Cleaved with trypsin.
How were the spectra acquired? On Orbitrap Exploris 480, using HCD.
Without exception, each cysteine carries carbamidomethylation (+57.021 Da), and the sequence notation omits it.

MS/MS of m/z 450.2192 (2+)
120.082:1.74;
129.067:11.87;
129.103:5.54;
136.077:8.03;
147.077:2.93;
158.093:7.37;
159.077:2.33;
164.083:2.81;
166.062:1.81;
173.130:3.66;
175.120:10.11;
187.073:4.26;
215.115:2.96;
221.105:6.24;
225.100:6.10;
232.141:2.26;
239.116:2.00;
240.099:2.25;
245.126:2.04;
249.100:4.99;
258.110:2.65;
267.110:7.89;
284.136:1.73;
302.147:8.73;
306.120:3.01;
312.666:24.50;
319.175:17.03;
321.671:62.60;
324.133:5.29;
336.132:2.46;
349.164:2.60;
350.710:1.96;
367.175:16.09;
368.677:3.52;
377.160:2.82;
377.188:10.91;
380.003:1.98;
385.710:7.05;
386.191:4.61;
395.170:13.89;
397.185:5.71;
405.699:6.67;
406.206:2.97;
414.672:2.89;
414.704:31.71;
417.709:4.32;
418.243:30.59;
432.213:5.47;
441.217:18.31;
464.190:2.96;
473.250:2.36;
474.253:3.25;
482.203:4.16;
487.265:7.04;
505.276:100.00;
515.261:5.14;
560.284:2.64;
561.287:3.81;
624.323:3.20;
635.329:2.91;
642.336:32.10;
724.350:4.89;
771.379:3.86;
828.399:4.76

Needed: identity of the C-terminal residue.
Arginine [R].

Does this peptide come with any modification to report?
No.

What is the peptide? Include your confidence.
{"AGEHSVSGR": "99%"}

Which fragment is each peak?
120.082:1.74 unknown;
129.067:11.87 b(2);
129.103:5.54 unknown;
136.077:8.03 unknown;
147.077:2.93 unknown;
158.093:7.37 y(1)-NH3;
159.077:2.33 int. GE-CO;
164.083:2.81 unknown;
166.062:1.81 unknown;
173.130:3.66 unknown;
175.120:10.11 y(1);
187.073:4.26 int. GE;
215.115:2.96 y(2)-NH3;
221.105:6.24 unknown;
225.100:6.10 int. HS;
232.141:2.26 y(2);
239.116:2.00 int. EH-CO;
240.099:2.25 b(3)-H2O;
245.126:2.04 unknown;
249.100:4.99 int. EH-H2O;
258.110:2.65 b(3);
267.110:7.89 int. EH;
284.136:1.73 unknown;
302.147:8.73 y(3)-NH3;
306.120:3.01 int. GEH-H2O;
312.666:24.50 y(6)-H2O(2+);
319.175:17.03 y(3);
321.671:62.60 y(6)(2+);
324.133:5.29 int. GEH;
336.132:2.46 unknown;
349.164:2.60 unknown;
350.710:1.96 unknown;
367.175:16.09 a(4);
368.677:3.52 unknown;
377.160:2.82 b(4)-H2O;
377.188:10.91 y(7)-H2O(2+);
380.003:1.98 unknown;
385.710:7.05 unknown;
386.191:4.61 y(7)(2+);
395.170:13.89 b(4);
397.185:5.71 unknown;
405.699:6.67 y(8)-H2O(2+);
406.206:2.97 unknown;
414.672:2.89 unknown;
414.704:31.71 y(8)(2+);
417.709:4.32 unknown;
418.243:30.59 y(4);
432.213:5.47 unknown;
441.217:18.31 prec-H2O(2+);
464.190:2.96 b(5)-H2O;
473.250:2.36 unknown;
474.253:3.25 unknown;
482.203:4.16 b(5);
487.265:7.04 y(5)-H2O;
505.276:100.00 y(5);
515.261:5.14 unknown;
560.284:2.64 unknown;
561.287:3.81 unknown;
624.323:3.20 y(6)-H2O;
635.329:2.91 unknown;
642.336:32.10 y(6);
724.350:4.89 unknown;
771.379:3.86 y(7);
828.399:4.76 y(8)